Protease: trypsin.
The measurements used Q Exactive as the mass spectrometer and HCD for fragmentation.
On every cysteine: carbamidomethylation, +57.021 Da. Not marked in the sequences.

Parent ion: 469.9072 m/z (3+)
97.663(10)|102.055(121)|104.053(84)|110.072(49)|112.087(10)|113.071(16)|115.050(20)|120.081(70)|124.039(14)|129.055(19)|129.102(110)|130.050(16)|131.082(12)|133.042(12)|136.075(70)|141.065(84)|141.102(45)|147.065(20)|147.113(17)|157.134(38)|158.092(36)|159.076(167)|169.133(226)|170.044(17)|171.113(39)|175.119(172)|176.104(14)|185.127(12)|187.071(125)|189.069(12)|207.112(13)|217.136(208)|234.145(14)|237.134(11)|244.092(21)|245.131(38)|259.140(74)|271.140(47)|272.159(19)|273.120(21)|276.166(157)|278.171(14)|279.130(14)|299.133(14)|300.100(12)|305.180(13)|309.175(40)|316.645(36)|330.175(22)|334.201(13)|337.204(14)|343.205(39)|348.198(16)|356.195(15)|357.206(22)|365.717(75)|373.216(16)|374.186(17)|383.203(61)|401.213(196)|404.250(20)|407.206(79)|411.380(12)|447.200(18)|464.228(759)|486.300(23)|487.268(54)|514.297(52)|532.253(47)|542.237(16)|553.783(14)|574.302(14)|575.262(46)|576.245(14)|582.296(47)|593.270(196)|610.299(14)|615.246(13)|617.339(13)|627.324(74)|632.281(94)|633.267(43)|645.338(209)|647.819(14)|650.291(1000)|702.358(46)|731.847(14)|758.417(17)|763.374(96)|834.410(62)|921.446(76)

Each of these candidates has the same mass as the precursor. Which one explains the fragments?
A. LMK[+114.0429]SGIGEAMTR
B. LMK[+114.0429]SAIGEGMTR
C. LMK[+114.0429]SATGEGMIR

Pick B, LMK[+114.0429]SAIGEGMTR.

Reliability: 99%
Marked peaks:
175.119 → y1
276.166 → y2
407.206 → y3
464.228 → y4
593.270 → y5
650.291 → y6
763.374 → y7
834.410 → y8
921.446 → y9
582.296 → y10 2+
647.819 → y11 2+
245.131 → b2
487.268 → b3
574.302 → b4
645.338 → b5
758.417 → b6
158.092 → y1-NH3
259.140 → y2-NH3
447.200 → y4-NH3
575.262 → y5-H2O
576.245 → y5-NH3
632.281 → y6-H2O
633.267 → y6-NH3
316.645 → y6-H2O 2+
627.324 → b5-H2O
217.136 → a2
617.339 → a5
131.082 → int(SA-CO)
141.065 → int(SA-H2O)
157.134 → int(AI-CO)
159.076 → int(SA)
171.113 → int(IG)
185.127 → int(AI)
187.071 → int(GE)
189.069 → int(GM)
244.092 → int(GEG)
272.159 → int(SAI)
330.175 → int(K[+114.0429]S)
374.186 → int(MK[+114.0429])
383.203 → int(K[+114.0429]SA-H2O)
401.213 → int(K[+114.0429]SA)
514.297 → int(K[+114.0429]SAI)
532.253 → int(MK[+114.0429]SA)
102.055 → immonium E
104.053 → immonium M
112.087 → immonium R-NH3